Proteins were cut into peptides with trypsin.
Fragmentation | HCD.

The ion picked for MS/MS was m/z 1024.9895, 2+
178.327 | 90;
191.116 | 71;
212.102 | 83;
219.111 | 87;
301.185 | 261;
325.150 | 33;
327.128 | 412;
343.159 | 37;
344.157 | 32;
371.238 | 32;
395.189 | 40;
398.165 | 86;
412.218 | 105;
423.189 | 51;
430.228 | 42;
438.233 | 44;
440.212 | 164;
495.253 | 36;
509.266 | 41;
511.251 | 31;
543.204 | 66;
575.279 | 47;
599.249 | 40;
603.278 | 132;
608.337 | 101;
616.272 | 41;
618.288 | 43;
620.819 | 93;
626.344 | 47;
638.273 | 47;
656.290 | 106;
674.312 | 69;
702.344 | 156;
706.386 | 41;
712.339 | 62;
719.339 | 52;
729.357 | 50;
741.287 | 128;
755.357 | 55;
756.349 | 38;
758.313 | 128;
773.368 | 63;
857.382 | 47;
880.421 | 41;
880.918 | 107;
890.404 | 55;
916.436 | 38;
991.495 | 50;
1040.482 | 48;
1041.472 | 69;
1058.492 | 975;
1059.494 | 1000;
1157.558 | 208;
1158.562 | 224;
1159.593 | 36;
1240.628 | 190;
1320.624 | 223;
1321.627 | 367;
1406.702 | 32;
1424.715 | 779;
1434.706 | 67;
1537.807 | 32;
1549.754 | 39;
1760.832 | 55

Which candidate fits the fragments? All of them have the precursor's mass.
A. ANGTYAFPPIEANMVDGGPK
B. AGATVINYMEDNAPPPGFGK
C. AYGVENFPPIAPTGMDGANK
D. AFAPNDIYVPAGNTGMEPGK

D, AFAPNDIYVPAGNTGMEPGK.

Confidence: 99%
Identified fragments:
301.185 y3
430.228 y4
618.288 y6
719.339 y7
890.404 y9
1058.492 y11
1157.558 y12
1320.624 y13
880.421 y17++
219.111 b2
616.272 b6
729.357 b7
991.495 b9
1159.593 b11
412.218 y4-H2O
1040.482 y11-H2O
1041.472 y11-NH3
599.249 b6-NH3
712.339 b7-NH3
191.116 a2
327.128 int. PND
343.159 int. NDI
344.157 int. AGNT
398.165 int. APND
440.212 int. PNDI
603.278 int. PNDIY
702.344 int. PNDIYV
1059.494 y11 iso1
1158.562 y12 iso1